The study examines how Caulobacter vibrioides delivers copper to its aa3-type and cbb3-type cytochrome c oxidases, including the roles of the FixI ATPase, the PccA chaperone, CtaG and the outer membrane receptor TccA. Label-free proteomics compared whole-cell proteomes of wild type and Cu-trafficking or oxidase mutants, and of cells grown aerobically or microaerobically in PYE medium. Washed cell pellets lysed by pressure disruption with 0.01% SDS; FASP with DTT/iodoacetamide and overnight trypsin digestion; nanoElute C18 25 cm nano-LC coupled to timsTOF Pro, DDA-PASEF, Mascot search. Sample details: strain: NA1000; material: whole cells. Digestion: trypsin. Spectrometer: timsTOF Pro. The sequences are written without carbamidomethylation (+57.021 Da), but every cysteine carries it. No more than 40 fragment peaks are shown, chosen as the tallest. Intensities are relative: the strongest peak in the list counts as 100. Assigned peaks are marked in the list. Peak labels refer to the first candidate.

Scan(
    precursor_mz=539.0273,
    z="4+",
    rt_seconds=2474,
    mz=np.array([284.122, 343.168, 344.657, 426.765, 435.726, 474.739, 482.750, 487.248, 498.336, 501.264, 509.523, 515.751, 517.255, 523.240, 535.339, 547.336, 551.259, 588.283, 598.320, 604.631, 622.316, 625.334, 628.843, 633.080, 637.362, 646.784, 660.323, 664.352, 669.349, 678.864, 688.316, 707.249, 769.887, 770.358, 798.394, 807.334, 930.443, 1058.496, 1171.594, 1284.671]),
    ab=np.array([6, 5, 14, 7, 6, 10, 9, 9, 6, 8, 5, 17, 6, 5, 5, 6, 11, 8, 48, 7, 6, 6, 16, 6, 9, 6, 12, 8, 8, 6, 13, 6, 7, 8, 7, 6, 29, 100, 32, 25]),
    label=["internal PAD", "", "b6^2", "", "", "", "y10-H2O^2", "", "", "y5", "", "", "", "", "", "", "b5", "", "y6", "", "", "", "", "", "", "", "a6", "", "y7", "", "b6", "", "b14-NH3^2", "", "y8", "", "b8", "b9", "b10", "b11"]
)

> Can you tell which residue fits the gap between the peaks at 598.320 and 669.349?
The two peaks differ by 71.029; this matches alanine (A), residue mass 71.037.

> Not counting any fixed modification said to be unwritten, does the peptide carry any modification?
No modifications to list.

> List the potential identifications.
1. HNDLAHLEQLLAEAPADAPK - high, 99%

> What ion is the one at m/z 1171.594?
The ion b10 gives the peak at m/z 1171.594; it corresponds to the first 10 residues (HNDLAHLEQL), charge 1+.